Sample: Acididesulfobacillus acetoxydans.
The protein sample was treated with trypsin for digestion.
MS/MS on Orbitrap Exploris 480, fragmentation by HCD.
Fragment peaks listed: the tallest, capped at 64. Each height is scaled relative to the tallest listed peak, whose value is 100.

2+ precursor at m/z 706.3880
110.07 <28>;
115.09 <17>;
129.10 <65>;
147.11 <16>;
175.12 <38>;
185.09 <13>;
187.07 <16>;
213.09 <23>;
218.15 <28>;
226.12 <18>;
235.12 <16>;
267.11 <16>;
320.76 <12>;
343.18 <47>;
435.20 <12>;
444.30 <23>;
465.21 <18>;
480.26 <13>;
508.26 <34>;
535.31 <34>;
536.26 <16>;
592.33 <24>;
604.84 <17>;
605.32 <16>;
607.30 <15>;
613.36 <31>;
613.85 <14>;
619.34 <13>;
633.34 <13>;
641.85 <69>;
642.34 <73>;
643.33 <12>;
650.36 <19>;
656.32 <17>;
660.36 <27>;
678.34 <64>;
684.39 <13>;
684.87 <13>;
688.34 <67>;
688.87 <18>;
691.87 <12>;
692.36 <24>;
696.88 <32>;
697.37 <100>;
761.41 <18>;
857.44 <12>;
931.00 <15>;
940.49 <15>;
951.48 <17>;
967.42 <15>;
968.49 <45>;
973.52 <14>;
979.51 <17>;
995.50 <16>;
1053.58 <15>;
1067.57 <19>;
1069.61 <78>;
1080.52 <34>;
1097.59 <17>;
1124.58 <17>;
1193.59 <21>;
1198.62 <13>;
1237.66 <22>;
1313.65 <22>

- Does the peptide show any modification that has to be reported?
  None to report.

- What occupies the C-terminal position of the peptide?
  Arginine, i.e. R.

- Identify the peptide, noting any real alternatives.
  GERPQALSEVGLR
Est. probability: 99%

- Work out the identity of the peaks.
  175.12 = y1; 187.07 = b2; 343.18 = b3; 444.30 = y4; 535.31 = y10^2; 604.84 = y11-NH3^2; 613.36 = y11^2; 619.34 = b12^2; 660.36 = y6; 697.37 = precursor-H2O^2; 940.49 = a9; 951.48 = b9-NH3; 968.49 = b9; 1067.57 = b10; 1069.61 = y10; 1124.58 = b11; 1237.66 = b12

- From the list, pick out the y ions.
  y1, y4, y6, y10 and y11.